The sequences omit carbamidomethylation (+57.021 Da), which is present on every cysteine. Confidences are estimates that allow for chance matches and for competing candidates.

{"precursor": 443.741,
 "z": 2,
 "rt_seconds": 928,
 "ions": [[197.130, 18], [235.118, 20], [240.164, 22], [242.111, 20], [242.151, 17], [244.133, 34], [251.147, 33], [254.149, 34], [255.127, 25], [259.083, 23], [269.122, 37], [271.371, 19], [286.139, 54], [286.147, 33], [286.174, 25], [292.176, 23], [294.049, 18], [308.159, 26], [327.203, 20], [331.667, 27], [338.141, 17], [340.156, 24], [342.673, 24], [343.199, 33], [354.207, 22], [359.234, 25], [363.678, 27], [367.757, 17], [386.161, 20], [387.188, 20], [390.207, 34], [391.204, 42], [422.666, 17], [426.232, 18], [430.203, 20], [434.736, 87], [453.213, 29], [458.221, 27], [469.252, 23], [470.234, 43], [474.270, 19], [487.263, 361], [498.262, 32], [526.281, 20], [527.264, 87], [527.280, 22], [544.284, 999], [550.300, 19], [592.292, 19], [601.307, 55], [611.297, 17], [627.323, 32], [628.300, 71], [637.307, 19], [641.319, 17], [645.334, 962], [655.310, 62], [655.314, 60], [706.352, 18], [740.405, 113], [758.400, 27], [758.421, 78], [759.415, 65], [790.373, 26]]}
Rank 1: GALTGPSQR
Confidence: 99%
Calculated mass: 885.4668 Da; Share of listed intensity explained: 70%; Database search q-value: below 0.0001; Protein's organism: Caulobacter vibrioides; Neutral mass: 885.467 Da; Order taken from the database: G1-A2, S7-R9
Ion assignments:
544.28  y5
645.33  y6
487.26  y4
740.41  y7-H2O
434.74  prec-H2O++
527.26  y5-NH3
758.42  y7
628.30  y6-NH3
470.23  y4-NH3
390.21  y3
244.13  y4++
343.20  b4
627.32  y6-H2O
286.17  ALT internal
469.25  y4-H2O
526.28  y5-H2O
242.15  b3

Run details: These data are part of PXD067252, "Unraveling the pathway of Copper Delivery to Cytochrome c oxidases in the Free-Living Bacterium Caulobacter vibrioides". Species of origin: Caulobacter vibrioides NA1000. Experimental condition: strain: NA1000; material: whole cells. Protein digestion was performed with trypsin. The instrument in this experiment was timsTOF Pro.